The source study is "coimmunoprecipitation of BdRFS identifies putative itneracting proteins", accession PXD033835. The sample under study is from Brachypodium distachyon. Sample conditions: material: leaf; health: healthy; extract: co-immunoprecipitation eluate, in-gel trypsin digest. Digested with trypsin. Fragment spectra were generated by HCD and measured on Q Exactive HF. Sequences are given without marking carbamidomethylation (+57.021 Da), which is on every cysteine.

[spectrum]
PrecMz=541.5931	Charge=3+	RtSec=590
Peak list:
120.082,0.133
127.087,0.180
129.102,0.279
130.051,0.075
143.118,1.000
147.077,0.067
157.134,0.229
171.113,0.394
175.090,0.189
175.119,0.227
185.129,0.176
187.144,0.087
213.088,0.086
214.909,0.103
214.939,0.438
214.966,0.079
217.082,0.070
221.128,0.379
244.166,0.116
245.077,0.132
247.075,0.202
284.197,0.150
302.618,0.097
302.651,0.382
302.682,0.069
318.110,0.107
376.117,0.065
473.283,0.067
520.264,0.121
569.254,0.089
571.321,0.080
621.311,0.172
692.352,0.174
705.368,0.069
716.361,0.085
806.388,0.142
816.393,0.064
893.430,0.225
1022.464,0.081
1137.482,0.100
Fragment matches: 175.119: y1; 520.264: y4; 621.311: y5; 692.352: y6; 806.388: y7; 893.430: y8; 1022.464: y9; 1137.482: y10; 569.254: y10++; 171.113: b2; 284.197: b3; 302.651: y5-NH3++; 143.118: a2; 157.134: internal LA-CO; 185.129: internal LA; 217.082: internal ES; 245.077: internal DE; 247.075: internal MD; 318.110: internal AMD; 376.117: internal MDE
Leading candidate: GILAMDESNATCGKR (0.99)
Formula: C64H111N21O24S2; Calculated monoisotopic mass: 1621.7552 Da; Share of listed intensity explained: 61%; From protein: Fructose-bisphosphate aldolase (LOC100836194, I1IN47); Position in protein: 58-72; Protein's organism: Brachypodium distachyon; Neutral mass: 1621.757 Da